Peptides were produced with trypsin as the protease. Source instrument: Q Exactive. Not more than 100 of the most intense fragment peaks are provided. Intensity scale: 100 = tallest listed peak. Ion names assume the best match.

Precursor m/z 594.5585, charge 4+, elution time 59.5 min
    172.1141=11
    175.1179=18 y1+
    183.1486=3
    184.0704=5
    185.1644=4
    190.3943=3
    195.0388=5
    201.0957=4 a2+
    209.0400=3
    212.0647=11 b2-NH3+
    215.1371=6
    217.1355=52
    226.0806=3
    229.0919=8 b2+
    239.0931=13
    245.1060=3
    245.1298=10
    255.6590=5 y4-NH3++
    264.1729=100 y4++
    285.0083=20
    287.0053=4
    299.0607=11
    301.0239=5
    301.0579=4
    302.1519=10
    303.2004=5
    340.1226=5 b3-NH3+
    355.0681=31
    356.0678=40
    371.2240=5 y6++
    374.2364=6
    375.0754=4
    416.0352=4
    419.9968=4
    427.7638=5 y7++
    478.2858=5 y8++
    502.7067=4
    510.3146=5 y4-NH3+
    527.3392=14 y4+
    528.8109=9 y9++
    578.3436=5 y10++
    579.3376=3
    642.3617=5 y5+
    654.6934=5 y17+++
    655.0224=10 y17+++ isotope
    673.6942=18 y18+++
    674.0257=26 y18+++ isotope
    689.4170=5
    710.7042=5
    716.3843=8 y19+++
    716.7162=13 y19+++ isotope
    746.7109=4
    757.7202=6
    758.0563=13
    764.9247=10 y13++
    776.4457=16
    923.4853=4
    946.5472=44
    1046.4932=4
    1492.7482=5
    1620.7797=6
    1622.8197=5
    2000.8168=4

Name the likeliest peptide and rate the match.
* NNQGGGYRPFEVTTIVDPVRR (confidence 99%)

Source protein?
Fibronectin type-III domain-containing protein (NITMOv2_3374, A0A0K2GFN6), residues 233 to 253.

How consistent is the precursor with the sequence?
That is an error of -3.9 ppm, since the calculated m/z is 594.5608.

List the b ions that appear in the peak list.
b2.

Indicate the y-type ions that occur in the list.
y1, y4, y5, y6, y7, y8, y9, y10, y13, y17, y18 and y19.